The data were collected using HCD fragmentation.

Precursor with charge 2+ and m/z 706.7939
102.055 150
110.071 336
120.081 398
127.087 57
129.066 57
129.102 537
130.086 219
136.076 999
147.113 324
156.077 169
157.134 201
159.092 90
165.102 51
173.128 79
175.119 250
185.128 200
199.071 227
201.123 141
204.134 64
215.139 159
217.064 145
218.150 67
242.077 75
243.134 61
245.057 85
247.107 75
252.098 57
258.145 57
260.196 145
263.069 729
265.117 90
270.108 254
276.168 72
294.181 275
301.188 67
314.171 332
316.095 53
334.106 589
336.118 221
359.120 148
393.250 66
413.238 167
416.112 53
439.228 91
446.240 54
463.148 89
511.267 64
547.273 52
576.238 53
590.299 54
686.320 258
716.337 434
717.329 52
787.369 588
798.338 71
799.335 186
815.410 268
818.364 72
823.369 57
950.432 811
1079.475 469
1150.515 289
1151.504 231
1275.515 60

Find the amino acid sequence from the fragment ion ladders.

The precursor at m/z 706.7939 with charge 2+ has a neutral mass of 1411.573 Da.

y ladder from the C-terminus, baseline water + proton = 19.018:
y1 175.119: +156.101 = R
y2 276.168: +101.049 = T
y3 439.228: +163.060 = Y
y5 716.337: +277.109 = perhaps N + Y (order unknown)
y6 787.369: +71.032 = A
y7 950.432: +163.063 = Y
y8 1079.475: +129.043 = E
y9 1150.515: +71.040 = A
The last y ion falls 262.07 short of MH+, which corresponds to perhaps D + M(+15.99), or M + M (order unknown)

b series, N-terminal end first, starting from the mass of a proton (1.007):
b2 263.069: +262.062 = perhaps D + M(+15.99), or M + M (order unknown)
b3 334.106: +71.037 = A
b4 463.148: +129.042 = E

These steps get as far as <gap 262.062>AEYA<gap 277.109>YTR, leaving the gaps open.

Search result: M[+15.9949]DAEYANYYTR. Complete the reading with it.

The gap of 262.062 is M[+15.9949]D, calculated 262.062.
The gap of 277.109 is NY, calculated 277.106.
Its calculated mass is 1411.571 Da, and the precursor gives 1411.573.

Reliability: very strong, 99%
Identified fragments:
* 175.12 = y1
* 276.17 = y2
* 439.23 = y3
* 716.34 = y5
* 787.37 = y6
* 950.43 = y7
* 1079.48 = y8
* 1150.52 = y9
* 263.07 = b2
* 334.11 = b3
* 463.15 = b4
* 199.07 = b2-64
* 245.06 = b2-18
* 270.11 = b3-64
* 316.10 = b3-18
* 247.11 = YT-18 internal
* 265.12 = YT internal
* 102.06 = immonium E
* 136.08 = immonium Y